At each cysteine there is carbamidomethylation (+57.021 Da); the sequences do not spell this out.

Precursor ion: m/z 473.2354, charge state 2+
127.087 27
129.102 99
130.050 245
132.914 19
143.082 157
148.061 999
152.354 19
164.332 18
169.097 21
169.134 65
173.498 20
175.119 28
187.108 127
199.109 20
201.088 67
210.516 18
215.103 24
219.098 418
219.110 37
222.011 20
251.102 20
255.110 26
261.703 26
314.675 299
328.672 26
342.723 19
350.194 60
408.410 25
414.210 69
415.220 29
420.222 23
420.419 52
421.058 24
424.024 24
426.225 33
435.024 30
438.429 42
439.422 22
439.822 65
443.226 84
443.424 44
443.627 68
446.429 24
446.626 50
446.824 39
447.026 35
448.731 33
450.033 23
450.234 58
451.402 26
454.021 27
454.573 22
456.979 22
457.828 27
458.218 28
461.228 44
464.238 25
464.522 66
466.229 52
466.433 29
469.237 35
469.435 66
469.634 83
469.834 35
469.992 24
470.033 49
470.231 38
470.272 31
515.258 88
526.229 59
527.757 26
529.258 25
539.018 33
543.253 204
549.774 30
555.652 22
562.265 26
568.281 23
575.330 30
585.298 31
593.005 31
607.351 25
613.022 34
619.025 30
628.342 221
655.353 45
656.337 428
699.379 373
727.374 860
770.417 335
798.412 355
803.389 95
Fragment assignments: 148.061 [y1] | 219.098 [y2] | 803.389 [y7] | 143.082 [b2] | 414.210 [b4] | 543.253 [b5] | 656.337 [b6] | 328.672 [b6(2+)] | 727.374 [b7] | 798.412 [b8] | 130.050 [y1-18] | 201.088 [y2-18] | 526.229 [b5-17] | 515.258 [a5] | 628.342 [a6] | 699.379 [a7] | 770.417 [a8] | 470.272 [int. REIA]
Leading candidate: AADREIAAE
Probability: 99%
Formula: C38H64N12O16
Intensity explained: 63%
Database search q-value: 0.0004
Source protein: Kinesin-like protein (LOC113504608, A0A7E5WR31)
Residues: 2-10
Protein's organism: Trichoplusia ni
Order taken from the database: D3-R4

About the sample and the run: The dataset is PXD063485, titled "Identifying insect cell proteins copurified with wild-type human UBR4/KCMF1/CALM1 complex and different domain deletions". The sample analysed here came from Trichoplusia ni. Recorded for this sample: strain: High Five cells; material: purified recombinant human UBR4/KCMF1/CALM1 complex with copurified insect proteins; extract: HisTrap affinity and size-exclusion purification. The protease here was Asp-N. Which instrument and fragmentation? Orbitrap Exploris 480 and HCD.